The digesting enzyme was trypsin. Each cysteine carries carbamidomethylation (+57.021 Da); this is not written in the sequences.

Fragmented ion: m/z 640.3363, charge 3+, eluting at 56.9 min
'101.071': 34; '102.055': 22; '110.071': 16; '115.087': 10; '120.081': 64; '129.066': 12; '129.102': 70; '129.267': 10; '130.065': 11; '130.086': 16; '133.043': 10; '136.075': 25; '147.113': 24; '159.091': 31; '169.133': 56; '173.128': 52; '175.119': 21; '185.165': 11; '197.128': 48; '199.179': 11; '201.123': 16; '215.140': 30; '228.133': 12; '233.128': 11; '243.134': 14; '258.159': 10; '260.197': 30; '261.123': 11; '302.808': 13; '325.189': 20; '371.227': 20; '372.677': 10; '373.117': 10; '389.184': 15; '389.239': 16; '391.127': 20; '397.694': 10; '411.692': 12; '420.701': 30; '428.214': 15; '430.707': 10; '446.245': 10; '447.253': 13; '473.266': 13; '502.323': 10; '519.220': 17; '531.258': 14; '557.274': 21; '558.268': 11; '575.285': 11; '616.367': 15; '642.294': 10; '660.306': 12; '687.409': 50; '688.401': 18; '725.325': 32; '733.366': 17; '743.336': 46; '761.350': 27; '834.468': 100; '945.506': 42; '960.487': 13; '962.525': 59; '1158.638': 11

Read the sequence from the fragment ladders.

The precursor ion at m/z 640.3363 carries charge 3+, so its neutral mass is 1917.987 Da.

From a start of water plus a proton (19.018), the y ions read from the C-terminal end:
y1 147.113: +128.095 = K
y2 260.197: +113.084 = L/I
y3 389.239: +129.042 = E
y4 502.323: +113.084 = L/I
y5 616.367: +114.044 = N
y6 687.409: +71.042 = A
y7 834.468: +147.059 = F
y8 962.525: +128.057 = Q
y10 1158.638: +196.113 = a gap (could be P + V, in either order)
Final y -> MH+: 760.36 = unidentified residues

b ions: N-terminus first, starting mass one proton (1.007):
b2 243.134: +242.127 = a gap (could be E + L/I, or K + N, in either order)
b3 371.227: +128.093 = K
b4 531.258: +160.031 = C(+57.02)
b5 660.306: +129.048 = E
b6 761.350: +101.044 = T

So far the sequence reads (242.127 Da)KCET(196.113 Da)QFANLELK, with masses in place of the unread parts. Any L could be I.

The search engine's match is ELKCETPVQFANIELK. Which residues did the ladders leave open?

The gap of 242.127 is EL, calculated 242.127.
The gap of 196.113 is PV, calculated 196.121.
Its calculated mass is 1917.987 Da, and the precursor gives 1917.987.

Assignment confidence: confident
Interpreted peaks: immonium Q (101.07), a1 (102.06), immonium F (120.08), y1-H2O (129.10), y1-NH3 (130.09), immonium C(cam) (133.04), y1 (147.11), PV-CO internal (169.13), PV internal (197.13), a2 (215.14), VQ internal (228.13), b2 (243.13), y2 (260.20), PVQ internal (325.19), b3 (371.23), CET-H2O internal (373.12), y3 (389.24), CET internal (391.13), b7-H2O++ (420.70), ANIE internal (428.21), y4 (502.32), KCET internal (519.22), b4 (531.26), y5 (616.37), b5-H2O (642.29), b5 (660.31), y6 (687.41), b6-H2O (743.34), b6 (761.35), y7 (834.47), y8-NH3 (945.51), y8 (962.53), y10 (1158.64)